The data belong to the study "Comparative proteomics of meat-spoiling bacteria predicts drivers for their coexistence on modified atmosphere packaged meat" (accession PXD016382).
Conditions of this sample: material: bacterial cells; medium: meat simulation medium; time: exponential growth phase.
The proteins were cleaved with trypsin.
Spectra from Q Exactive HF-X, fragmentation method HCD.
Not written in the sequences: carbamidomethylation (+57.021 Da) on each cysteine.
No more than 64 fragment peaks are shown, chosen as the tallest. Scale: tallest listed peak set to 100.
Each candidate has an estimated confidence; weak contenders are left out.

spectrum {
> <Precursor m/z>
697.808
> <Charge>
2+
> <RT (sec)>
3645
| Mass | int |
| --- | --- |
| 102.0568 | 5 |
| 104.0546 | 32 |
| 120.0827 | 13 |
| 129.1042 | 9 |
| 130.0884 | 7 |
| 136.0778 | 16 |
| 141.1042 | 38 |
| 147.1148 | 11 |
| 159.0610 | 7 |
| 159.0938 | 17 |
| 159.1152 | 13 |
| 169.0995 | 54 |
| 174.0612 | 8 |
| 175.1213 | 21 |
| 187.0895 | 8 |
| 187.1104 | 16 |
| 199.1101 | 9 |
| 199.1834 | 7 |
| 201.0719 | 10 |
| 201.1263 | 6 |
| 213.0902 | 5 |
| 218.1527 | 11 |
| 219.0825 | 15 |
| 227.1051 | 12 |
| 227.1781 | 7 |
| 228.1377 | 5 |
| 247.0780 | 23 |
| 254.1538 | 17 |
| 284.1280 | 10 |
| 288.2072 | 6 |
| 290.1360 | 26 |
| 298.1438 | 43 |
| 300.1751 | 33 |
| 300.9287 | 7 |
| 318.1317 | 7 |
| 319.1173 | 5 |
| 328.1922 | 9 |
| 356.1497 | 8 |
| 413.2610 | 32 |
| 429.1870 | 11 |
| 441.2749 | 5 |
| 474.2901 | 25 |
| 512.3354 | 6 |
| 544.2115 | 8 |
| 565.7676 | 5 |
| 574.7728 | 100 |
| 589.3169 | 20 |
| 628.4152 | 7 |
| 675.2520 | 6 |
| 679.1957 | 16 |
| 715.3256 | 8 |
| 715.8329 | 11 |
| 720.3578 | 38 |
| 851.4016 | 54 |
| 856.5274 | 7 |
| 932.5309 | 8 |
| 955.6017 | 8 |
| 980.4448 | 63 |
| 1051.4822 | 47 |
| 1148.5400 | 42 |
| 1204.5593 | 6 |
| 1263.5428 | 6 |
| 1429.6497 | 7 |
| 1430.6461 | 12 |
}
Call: MDPAEMMDWIR (99%)
Modified residues: none
Explained intensity: 65%
Bonds covered: 9 of 10
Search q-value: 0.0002
Marked peaks: 175.1213 = y(1), 288.2072 = y(2), 474.2901 = y(3), 589.3169 = y(4), 720.3578 = y(5), 851.4016 = y(6), 980.4448 = y(7), 1051.4822 = y(8), 1148.5400 = y(9), 574.7728 = y(9)++, 247.0780 = b(2), 544.2115 = b(5), 675.2520 = b(6), 565.7676 = y(9)-H2O++, 219.0825 = a(2), 141.1042 = internal PA-CO, 169.0995 = internal PA, 213.0902 = internal DP, 284.1280 = internal DPA, 298.1438 = internal PAE, 300.1751 = internal WI, 429.1870 = internal PAEM, 102.0568 = imm(E), 104.0546 = imm(M), 159.0938 = imm(W)